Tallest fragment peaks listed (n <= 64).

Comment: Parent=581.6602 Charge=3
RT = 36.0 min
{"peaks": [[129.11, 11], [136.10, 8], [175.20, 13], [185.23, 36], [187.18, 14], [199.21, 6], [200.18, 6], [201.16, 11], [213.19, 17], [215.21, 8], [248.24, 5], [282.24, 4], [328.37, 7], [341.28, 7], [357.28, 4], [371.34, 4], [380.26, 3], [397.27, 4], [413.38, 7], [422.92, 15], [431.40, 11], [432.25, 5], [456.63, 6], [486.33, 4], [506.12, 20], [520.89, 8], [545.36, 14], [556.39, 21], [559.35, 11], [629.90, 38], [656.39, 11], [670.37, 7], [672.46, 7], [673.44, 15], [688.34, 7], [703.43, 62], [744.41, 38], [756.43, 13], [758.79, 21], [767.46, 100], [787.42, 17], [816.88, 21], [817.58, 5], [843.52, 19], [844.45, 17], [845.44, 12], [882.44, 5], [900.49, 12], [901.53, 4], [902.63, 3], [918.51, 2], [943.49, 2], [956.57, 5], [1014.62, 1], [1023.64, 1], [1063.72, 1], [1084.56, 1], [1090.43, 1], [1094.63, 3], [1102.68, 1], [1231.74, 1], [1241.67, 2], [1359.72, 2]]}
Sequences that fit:
1) DIKETTVLVAQNGNIK	firm
Modified residues: none
Formula: C75H131N21O26
Theoretical neutral mass: 1741.9574 Da
Precursor mass error: +0.8 ppm
Protein: Versican core protein (Vcan, Q62059)
Peak annotations: y4 (431.40), y5 (545.36), y6 (673.44), y7 (744.41), y8 (843.52), y9 (956.57), b4 (486.33), b6 (688.34), b7 (787.42), b8 (900.49), y1-H2O (129.11), y6-NH3 (656.39), b6-H2O (670.37), b8-H2O (882.44), a2 (201.16), a5 (559.35), b8 iso1 (901.53)

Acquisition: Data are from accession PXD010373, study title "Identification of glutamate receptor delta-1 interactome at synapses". The biological material was derived from Mus musculus. Sample conditions: strain: Swiss; material: brain synaptic membrane fraction; time: postnatal day 15; extract: immunoprecipitation, on-bead tryptic digest. Proteins were proteolysed with trypsin. For these measurements the instrument was Orbitrap Fusion Lumos and fragmentation was done by HCD. Expect fragment mass errors of up to 0.5 m/z.